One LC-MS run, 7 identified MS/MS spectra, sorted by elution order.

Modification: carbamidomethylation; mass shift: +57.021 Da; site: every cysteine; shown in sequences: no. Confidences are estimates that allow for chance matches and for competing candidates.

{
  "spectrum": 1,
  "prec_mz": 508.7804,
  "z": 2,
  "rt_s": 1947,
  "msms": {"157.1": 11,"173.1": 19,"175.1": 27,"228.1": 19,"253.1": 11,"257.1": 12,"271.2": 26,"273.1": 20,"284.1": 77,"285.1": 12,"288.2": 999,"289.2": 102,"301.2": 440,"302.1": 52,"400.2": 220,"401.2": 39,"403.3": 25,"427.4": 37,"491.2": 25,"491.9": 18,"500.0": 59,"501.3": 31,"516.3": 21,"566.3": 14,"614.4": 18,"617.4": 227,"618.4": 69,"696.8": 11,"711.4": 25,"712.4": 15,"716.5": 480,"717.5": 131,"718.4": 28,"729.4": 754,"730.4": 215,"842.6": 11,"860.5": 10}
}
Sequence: YHVTLDIR - confident, 99%
Elemental formula: C46H73N13O13
Theoretical neutral mass: 1015.5451 Da
Bond coverage: 7 of 7
Peak assignments:
175.1,y1
271.2,y2-NH3
273.1,a2
288.2,y2
301.2,b2
400.2,b3
401.2,b3+i
403.3,y3
427.4,y7(2+)
500.0,prec-H2O(2+)
501.3,b4
516.3,y4
614.4,b5
617.4,y5
618.4,y5+i
711.4,b6-H2O
716.5,y6
717.5,y6+i
729.4,b6
730.4,b6+i

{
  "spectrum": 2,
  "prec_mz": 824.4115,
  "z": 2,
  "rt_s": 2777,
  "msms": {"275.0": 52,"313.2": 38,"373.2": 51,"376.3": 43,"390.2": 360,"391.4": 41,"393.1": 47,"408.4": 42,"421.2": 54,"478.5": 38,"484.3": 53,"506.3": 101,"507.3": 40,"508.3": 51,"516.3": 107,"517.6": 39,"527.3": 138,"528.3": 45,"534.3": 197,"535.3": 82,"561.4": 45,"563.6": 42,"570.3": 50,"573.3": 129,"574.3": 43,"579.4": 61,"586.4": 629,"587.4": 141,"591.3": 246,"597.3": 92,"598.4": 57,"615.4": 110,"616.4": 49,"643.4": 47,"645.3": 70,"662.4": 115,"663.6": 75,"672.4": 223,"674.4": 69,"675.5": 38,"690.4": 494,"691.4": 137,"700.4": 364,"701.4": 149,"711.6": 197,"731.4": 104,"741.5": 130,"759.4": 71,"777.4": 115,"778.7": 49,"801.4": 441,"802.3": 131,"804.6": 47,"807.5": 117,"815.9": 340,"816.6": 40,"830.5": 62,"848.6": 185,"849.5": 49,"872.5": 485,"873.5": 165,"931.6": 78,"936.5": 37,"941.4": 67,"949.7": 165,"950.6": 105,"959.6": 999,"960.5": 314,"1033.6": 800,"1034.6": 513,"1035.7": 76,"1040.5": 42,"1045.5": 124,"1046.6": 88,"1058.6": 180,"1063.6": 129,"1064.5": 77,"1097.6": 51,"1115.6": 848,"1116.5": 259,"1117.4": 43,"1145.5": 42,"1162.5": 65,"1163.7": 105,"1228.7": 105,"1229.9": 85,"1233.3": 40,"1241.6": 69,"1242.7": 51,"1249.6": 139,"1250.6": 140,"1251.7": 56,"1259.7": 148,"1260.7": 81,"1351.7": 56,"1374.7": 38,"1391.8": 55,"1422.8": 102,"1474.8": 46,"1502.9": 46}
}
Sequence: LLATSEPDFFTNHR - fairly confident, 90%
Elemental formula: C74H110N20O23
Theoretical neutral mass: 1646.8053 Da
Bond coverage: 7 of 13
Peak assignments:
527.3,y4
528.3,y4+i
597.3,b6-H2O
615.4,b6
616.4,b6+i
674.4,y5
675.5,y5+i
711.6,y12(2+)
936.5,y7
1033.6,y8
1034.6,y8+i
1145.5,y9-NH3
1162.5,y9
1249.6,y10

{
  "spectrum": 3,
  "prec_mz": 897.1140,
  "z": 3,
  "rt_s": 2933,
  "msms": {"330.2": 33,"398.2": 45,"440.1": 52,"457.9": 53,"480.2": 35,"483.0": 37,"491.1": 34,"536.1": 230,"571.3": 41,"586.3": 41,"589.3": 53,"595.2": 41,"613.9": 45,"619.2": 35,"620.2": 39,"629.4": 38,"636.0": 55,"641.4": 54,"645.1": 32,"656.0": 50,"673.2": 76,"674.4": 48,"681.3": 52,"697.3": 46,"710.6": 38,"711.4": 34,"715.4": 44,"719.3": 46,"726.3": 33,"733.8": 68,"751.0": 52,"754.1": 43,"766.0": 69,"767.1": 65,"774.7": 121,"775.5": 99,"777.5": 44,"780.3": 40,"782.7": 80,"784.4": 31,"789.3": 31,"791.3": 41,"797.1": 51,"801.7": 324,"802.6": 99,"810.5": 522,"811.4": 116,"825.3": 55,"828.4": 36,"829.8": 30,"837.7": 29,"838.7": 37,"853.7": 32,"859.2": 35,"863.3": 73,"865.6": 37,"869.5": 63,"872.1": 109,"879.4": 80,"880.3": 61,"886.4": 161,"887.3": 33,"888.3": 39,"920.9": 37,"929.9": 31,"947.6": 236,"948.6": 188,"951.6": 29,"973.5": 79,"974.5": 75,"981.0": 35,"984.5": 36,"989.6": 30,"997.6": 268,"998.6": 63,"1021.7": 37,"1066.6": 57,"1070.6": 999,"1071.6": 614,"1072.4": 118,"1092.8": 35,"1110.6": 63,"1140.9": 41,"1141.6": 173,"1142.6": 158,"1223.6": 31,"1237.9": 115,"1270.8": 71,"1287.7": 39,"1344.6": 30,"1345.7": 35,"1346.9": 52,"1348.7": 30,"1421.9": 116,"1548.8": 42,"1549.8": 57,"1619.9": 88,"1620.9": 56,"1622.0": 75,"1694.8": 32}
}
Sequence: TLIHPSQVAPANDGFAPSPAEVEDAR - fairly confident, 90%
Elemental formula: C117H181N33O40
Theoretical neutral mass: 2688.3144 Da
Bond coverage: 9 of 25
Peak assignments:
536.1,y10(2+)
589.3,y5
774.7,b15(2+)
777.5,b7
801.7,b16-H2O(2+)
810.5,b16(2+)
872.1,y17(2+)
886.4,y8
887.3,y8+i
947.6,b9
973.5,y9
1070.6,y10
1071.6,y10+i
1141.6,y11
1142.6,y11+i
1237.9,y24(2+)
1345.7,y13
1548.8,b15
1619.9,b16
1620.9,b16+i

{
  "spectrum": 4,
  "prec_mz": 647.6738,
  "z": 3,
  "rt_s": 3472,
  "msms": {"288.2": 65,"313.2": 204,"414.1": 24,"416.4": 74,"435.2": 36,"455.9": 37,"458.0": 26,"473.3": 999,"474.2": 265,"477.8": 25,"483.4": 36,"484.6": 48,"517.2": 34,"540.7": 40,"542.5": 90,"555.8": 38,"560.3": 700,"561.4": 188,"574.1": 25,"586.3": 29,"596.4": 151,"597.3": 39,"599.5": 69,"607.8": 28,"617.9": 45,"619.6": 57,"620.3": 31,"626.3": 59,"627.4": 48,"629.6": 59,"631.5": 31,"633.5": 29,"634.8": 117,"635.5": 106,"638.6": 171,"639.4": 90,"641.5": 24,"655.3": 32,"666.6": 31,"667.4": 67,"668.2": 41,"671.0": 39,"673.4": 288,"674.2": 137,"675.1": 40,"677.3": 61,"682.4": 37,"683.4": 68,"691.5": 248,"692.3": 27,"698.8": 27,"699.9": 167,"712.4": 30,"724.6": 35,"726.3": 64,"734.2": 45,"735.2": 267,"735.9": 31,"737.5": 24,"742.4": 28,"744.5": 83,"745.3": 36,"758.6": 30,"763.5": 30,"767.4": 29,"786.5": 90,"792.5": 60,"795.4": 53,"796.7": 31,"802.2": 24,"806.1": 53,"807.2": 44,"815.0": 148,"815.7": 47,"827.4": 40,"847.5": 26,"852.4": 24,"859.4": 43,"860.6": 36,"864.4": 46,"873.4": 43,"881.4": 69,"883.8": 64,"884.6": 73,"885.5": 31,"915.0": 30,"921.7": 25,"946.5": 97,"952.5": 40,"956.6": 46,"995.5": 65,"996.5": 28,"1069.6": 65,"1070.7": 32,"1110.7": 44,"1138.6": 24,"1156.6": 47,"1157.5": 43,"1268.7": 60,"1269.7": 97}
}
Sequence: LAQPGEAQSLSDALSGQLR - confident, 99%
Elemental formula: C81H137N25O30
Theoretical neutral mass: 1939.9963 Da
Bond coverage: 12 of 18
Peak assignments:
288.2,y2
313.2,b3
416.4,y3
473.3,y4
474.2,y4+i
560.3,y5
561.4,y5+i
596.4,b6
597.3,b6+i
634.8,b13(2+)
639.4,a7
667.4,b7
673.4,y6
691.5,b14(2+)
735.2,b15(2+)
744.5,y7
745.3,y7+i
795.4,b8
815.0,y16(2+)
859.4,y8
946.5,y9
995.5,b10
996.5,b10+i

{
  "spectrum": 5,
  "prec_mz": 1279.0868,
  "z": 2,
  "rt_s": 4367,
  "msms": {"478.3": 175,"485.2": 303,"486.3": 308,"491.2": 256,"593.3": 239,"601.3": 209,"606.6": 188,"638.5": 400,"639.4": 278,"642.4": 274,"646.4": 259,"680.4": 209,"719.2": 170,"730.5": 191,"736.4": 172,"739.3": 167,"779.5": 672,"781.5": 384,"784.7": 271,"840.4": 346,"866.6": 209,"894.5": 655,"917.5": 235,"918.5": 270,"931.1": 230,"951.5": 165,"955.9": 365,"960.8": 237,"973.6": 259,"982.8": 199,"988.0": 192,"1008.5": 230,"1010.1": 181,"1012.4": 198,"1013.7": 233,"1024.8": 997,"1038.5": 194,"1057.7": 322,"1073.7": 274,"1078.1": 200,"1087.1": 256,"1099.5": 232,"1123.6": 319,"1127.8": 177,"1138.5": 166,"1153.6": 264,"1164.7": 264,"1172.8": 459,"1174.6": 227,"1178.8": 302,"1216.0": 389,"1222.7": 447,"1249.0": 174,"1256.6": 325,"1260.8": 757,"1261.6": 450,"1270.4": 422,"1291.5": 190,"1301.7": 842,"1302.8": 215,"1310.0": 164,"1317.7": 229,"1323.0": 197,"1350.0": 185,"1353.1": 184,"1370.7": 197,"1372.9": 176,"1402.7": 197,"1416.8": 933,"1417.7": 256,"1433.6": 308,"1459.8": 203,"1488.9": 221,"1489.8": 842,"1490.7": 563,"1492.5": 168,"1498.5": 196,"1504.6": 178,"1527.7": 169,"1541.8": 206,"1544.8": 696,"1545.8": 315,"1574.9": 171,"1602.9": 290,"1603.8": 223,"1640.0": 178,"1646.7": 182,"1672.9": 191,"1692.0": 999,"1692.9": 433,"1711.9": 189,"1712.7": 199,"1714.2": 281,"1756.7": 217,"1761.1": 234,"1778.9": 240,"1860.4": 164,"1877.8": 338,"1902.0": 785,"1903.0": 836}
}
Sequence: ETYDFPIFKDYEDDVYAAVEK - confident, 99%
Elemental formula: C119H165N23O40
Theoretical neutral mass: 2556.1584 Da
Bond coverage: 9 of 20
Peak assignments:
491.2,b4-H2O
680.4,y6
779.5,y7
866.6,b7
894.5,y8
951.5,y16(2+)
1013.7,b8
1123.6,b9-H2O
1138.5,y10
1256.6,b10
1270.4,prec-H2O(2+)
1301.7,y11
1302.8,y11+i
1402.7,b11-NH3
1416.8,y12
1417.7,y12+i
1527.7,y13-NH3
1544.8,y13
1545.8,y13+i
1646.7,b13-NH3
1692.0,y14
1692.9,y14+i
1778.9,b14
1877.8,b15
1902.0,y16
1903.0,y16+i

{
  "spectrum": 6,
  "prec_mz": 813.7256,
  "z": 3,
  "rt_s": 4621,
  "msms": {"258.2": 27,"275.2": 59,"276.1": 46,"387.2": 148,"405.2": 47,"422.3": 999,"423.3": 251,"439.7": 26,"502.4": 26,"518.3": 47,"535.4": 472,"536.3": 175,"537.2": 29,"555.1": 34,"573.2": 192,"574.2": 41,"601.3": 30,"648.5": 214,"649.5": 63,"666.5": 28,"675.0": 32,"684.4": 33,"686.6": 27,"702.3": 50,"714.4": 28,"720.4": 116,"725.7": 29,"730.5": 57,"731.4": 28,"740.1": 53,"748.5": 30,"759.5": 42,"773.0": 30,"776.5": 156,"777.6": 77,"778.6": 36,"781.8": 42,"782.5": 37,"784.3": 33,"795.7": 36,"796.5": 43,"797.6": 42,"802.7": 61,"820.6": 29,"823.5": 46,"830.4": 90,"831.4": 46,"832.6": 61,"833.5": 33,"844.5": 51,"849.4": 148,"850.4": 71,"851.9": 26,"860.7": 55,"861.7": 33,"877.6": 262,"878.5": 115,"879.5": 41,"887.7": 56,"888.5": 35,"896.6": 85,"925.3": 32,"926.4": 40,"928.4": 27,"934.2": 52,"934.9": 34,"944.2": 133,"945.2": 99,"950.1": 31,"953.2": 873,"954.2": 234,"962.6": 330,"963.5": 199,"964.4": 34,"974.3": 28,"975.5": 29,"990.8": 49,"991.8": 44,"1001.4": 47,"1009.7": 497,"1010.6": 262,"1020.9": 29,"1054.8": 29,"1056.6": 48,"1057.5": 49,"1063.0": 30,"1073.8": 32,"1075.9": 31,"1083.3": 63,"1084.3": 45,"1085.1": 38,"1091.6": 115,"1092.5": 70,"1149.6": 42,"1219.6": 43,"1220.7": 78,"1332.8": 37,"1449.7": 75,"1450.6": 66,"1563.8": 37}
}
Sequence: AAEDGEFEIEQDDLTQLLFQK - confident, 99%
Elemental formula: C107H163N25O40
Theoretical neutral mass: 2438.1489 Da
Bond coverage: 14 of 20
Peak assignments:
275.2,y2
387.2,b4
422.3,y3
423.3,y3+i
518.3,y4-NH3
535.4,y4
536.3,y4+i
573.2,b6
574.2,b6+i
648.5,y5
649.5,y5+i
675.0,y11(2+)
702.3,b7-H2O
720.4,b7
759.5,y6-NH3
776.5,y6
777.6,y6+i
849.4,b8
850.4,b8+i
877.6,y7
878.5,y7+i
896.6,b16(2+)
934.2,y15(2+)
944.2,b17-H2O(2+)
953.2,b17(2+)
962.6,b9
963.5,b9+i
990.8,y8
1009.7,b18(2+)
1091.6,b10
1092.5,b10+i
1219.6,b11
1220.7,y10
1449.7,b13
1450.6,b13+i

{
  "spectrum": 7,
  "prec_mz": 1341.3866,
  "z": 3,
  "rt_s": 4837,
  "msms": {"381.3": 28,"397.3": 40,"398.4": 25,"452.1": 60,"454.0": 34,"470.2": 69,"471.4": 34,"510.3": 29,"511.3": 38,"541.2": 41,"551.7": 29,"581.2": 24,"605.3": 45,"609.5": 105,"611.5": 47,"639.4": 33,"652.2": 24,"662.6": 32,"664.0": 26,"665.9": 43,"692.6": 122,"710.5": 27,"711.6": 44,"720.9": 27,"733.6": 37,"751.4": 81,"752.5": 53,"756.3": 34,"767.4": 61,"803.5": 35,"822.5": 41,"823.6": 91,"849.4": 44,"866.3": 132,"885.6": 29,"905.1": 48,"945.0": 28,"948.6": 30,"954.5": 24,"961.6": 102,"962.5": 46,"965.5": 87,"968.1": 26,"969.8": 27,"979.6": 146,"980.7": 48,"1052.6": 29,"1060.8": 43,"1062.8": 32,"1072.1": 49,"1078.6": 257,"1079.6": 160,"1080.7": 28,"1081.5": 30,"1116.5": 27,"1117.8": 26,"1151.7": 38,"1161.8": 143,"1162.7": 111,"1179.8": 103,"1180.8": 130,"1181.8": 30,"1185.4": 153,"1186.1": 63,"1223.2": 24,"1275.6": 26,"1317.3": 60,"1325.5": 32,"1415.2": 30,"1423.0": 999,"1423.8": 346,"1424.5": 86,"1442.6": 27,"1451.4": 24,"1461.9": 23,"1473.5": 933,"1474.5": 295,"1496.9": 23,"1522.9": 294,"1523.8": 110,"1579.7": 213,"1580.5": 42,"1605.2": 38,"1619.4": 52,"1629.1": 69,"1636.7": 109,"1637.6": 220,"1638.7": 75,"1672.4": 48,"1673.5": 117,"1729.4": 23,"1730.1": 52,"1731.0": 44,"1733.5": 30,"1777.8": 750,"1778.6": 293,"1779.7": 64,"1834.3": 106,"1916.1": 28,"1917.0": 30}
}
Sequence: EQVLPLADLVTPNLFETQVLAGVDEITTVDQLKDAAR - fairly confident, 90%
Elemental formula: C178H293N45O60
Theoretical neutral mass: 4021.1259 Da
Bond coverage: 7 of 36
Peak assignments:
470.2,b4
609.5,y11(2+)
751.4,b7
849.4,b8-NH3
866.3,b8 or y16(2+)
961.6,b9-H2O
979.6,b9
980.7,b9+i
1078.6,b10
1079.6,b10+i
1116.5,y10
1161.8,b11-H2O
1162.7,b11-H2O+i
1179.8,b11
1185.4,y33(3+)
1636.7,y30(2+)

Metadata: Species: Cutibacterium granulosum DSM 20700. The protease here was trypsin. Fragmentation by CID; spectra measured on Orbitrap Fusion Lumos. Fragment masses are of low resolution, good to about 0.5 m/z.